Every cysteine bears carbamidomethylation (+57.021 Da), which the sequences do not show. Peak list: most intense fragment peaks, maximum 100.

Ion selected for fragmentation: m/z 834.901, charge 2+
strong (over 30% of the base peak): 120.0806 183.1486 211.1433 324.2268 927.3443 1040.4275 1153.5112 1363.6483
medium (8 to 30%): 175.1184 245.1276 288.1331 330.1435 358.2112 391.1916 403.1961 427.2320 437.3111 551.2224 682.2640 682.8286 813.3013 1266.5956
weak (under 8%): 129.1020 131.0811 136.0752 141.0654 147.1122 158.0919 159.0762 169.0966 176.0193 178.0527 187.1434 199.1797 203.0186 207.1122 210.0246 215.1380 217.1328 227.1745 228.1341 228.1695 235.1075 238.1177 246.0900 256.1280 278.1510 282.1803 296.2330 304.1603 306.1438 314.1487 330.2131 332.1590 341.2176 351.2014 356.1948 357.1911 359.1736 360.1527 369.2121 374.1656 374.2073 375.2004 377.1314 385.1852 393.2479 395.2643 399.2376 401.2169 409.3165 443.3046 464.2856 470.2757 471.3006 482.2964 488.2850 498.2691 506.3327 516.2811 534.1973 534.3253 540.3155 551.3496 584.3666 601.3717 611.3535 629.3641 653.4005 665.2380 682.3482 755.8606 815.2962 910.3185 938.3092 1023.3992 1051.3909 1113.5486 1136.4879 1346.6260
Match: ASFPILLNMMCSER, 99%
Share of listed intensity explained: 86%
Bond coverage: 12 of 13
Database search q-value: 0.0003
Protein: Inositol 1,4,5-trisphosphate-gated calcium channel ITPR2 (Itpr2, Q9Z329)
Taxon: Mus musculus
Neutral mass: 1667.787 Da
Residues the ladder does not order: A1-S2
Explained peaks: {"F immonium": 120.0806, "a2+": 131.0811, "b2-H2O+": 141.0654, "y1-NH3+": 158.0919, "b2+": 159.0762, "y1+": 175.1184, "int PI-CO": 183.1486, "int IL-CO": 199.1797, "int SF-CO": 207.1122, "int PI": 211.1433, "int FP-CO": 217.1328, "int IL": 227.1745, "int LN": 228.1341, "int SF": 235.1075, "int FP": 245.1276, "int NM": 246.0900, "a3+": 278.1510, "b3-H2O+": 288.1331, "y2+": 304.1603, "b3+": 306.1438, "int SFP-H2O": 314.1487, "int PIL": 324.2268, "int SFP": 332.1590, "int LLN": 341.2176, "int FPI": 358.2112, "int LNM": 359.1736, "y3-NH3+": 374.1656, "a4+": 375.2004, "int NMM": 377.1314, "b4-H2O+": 385.1852, "y3+": 391.1916, "b4+": 403.1961, "int PILL": 437.3111, "a5+": 488.2850, "b5-H2O+": 498.2691, "b5+": 516.2811, "y4-NH3+": 534.1973, "y4+": 551.2224, "int PILLN": 551.3496, "a6+": 601.3717, "b6-H2O+": 611.3535, "b6+": 629.3641, "y5-NH3+": 665.2380, "y5+": 682.2640, "y12++": 755.8606, "y6+": 813.3013, "y7-NH3+": 910.3185, "y7+": 927.3443, "y8-NH3+": 1023.3992, "y8+": 1040.4275, "y9-NH3+": 1136.4879, "y9+": 1153.5112, "y10+": 1266.5956, "y11-NH3+": 1346.6260, "y11+": 1363.6483}

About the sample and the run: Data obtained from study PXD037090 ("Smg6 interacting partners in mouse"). Species of origin: Mus musculus. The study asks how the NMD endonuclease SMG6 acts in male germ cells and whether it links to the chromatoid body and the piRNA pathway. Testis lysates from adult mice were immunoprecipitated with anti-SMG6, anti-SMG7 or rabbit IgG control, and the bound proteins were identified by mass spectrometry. Experimental condition: material: testis lysate; treatment: immunoprecipitation with anti-SMG7. Peptides were produced with trypsin as the protease. Instrument: LTQ Orbitrap Elite; fragmentation: HCD.